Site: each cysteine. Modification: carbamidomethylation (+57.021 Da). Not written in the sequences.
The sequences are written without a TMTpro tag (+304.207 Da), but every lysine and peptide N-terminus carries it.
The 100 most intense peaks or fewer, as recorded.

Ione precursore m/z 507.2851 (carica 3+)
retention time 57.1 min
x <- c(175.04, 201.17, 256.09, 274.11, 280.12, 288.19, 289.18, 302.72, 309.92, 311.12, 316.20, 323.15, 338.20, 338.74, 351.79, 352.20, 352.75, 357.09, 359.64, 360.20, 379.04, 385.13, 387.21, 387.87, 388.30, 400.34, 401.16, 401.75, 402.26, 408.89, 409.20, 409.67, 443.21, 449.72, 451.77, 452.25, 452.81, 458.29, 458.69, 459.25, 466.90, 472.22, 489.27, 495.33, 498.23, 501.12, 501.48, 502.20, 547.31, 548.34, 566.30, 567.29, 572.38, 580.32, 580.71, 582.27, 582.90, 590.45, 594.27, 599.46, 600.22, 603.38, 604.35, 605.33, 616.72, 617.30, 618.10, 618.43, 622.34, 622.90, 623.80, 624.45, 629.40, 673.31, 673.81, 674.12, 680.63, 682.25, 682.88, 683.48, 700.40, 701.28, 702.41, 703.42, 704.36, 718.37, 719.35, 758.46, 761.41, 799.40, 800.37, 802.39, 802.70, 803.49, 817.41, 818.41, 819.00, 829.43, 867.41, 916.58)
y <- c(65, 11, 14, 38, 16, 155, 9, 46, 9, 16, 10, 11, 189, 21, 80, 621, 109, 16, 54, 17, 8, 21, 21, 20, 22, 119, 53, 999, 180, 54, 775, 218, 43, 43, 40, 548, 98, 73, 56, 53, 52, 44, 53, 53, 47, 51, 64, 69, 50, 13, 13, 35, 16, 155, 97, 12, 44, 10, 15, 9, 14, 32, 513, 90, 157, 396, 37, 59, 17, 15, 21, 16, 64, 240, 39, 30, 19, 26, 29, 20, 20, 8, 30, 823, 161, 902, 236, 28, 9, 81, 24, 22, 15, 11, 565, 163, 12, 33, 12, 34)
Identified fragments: 175.04 y1, 288.19 y2, 352.20 b5++, 359.64 y6++, 387.21 y3, 400.34 y7-H2O++, 401.75 b6++, 409.20 y7++, 452.25 b7++, 502.20 y4, 547.31 b3, 548.34 b3 isotope, 567.29 b9++, 604.35 b4, 605.33 b4 isotope, 616.72 b10++, 617.30 y5, 618.10 y5 isotope, 673.31 b11++, 703.42 b5, 704.36 b5 isotope, 718.37 y6, 719.35 y6 isotope, 799.40 y7-H2O, 802.39 b6, 817.41 y7, 818.41 y7 isotope, 916.58 y8
Candidate: NAGGVVTDDVIR
Confidence in the match: firm, 99%
Modifications: only the fixed ones; Chemical formula: C58[13C]7H111N17[15N]2O22; Calculated mass: 1518.8327 Da; Precursor mass error: +0.5 ppm; Share of listed intensity explained: 73%; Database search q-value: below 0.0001

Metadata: This one is from Streptomyces formicae. Proteolysis was carried out with trypsin. These are CID spectra acquired on Orbitrap Eclipse. Low-resolution MS/MS; allow 0.5 m/z on fragment masses.